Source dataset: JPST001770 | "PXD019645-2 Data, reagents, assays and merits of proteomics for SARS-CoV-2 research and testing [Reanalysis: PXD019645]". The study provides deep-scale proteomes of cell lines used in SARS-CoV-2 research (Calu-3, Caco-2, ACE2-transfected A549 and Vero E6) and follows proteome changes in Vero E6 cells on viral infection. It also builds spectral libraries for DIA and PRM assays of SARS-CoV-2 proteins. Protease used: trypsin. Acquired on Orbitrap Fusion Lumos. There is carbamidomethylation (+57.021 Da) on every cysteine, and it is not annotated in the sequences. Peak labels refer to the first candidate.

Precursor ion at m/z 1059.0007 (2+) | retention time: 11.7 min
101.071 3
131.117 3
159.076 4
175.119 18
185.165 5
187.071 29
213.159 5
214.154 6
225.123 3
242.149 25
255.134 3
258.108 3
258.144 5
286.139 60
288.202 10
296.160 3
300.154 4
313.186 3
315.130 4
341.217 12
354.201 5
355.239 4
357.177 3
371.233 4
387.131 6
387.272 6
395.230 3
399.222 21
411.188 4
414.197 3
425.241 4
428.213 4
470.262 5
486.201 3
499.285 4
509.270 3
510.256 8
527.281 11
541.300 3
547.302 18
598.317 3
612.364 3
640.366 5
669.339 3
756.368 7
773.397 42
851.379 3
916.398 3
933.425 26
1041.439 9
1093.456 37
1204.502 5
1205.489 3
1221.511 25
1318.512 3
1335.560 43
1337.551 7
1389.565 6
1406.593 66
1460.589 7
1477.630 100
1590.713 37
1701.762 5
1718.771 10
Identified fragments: 175.119 y1; 288.202 y2; 387.272 y3; 547.302 y4; 773.397 y6; 933.425 y7; 1093.456 y8; 1221.511 y9; 1335.560 y10; 1406.593 y11; 1477.630 y12; 1590.713 y13; 1718.771 y14; 187.071 b2; 286.139 b3; 399.222 b4; 527.281 b5; 640.366 b6; 756.368 y6-NH3; 916.398 y7-NH3; 1389.565 y11-NH3; 1701.762 y14-NH3; 851.379 y14-NH3++; 509.270 b5-H2O; 510.256 b5-NH3; 159.076 a2; 258.144 a3; 499.285 a5; 185.165 internal VL-CO; 213.159 internal VL; 214.154 internal LQ-CO; 242.149 internal LQ; 313.186 internal QIA; 341.217 internal VLQ; 387.131 internal CPE; 470.262 internal EVLQ; 486.201 internal PECV; 101.071 immonium Q
Sequence: GEVLQIAANQCCPECVLR - near certain
PTMs: only the fixed ones | Molecular formula: C86H145N27O29S3 | Calculated monoisotopic mass: 2115.9864 Da | Explained intensity: 87% | Bonds covered: 15 of 17 | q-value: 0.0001 | Stretches of unproven order: G1-E2, P13-E14